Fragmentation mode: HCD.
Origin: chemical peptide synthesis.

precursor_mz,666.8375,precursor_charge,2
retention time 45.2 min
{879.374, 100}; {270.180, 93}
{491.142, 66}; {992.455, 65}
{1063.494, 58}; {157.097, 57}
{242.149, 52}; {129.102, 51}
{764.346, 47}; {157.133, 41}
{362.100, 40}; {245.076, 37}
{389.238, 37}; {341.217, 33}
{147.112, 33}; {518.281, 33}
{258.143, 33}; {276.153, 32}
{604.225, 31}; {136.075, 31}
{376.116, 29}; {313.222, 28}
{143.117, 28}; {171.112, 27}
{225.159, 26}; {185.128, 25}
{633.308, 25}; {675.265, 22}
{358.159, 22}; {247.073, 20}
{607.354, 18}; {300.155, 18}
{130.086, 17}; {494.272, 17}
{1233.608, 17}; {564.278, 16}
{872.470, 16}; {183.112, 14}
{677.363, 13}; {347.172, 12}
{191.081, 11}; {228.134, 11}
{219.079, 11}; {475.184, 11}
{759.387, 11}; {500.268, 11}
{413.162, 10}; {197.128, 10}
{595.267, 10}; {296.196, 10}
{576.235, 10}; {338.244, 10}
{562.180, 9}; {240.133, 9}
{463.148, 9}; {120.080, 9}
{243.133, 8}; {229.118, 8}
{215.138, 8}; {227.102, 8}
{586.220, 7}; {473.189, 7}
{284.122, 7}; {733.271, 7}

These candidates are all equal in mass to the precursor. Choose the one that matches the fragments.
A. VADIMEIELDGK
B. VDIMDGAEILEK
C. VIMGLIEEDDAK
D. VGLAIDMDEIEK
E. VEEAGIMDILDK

Which one? D, VGLAIDMDEIEK.

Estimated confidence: secure
Assigned peaks: 147.112 [y1], 276.153 [y2], 389.238 [y3], 518.281 [y4], 633.308 [y5], 764.346 [y6], 879.374 [y7], 992.455 [y8], 1063.494 [y9], 1233.608 [y11], 157.097 [b2], 270.180 [b3], 341.217 [b4], 130.086 [y1-NH3], 258.143 [y2-H2O], 500.268 [y4-H2O], 129.102 [a2], 313.222 [a4], 143.117 [internal GL-CO], 157.133 [internal LA-CO], 171.112 [internal GL], 185.128 [internal LA], 215.138 [internal EI-CO], 219.079 [internal DM-CO], 229.118 [internal ID], 242.149 [internal GLA], 243.133 [internal EI], 245.076 [internal DE], 247.073 [internal DM], 300.155 [internal AID], 358.159 [internal DEI], 362.100 [internal DMD], 376.116 [internal MDE], 475.184 [internal IDMD], 491.142 [internal DMDE]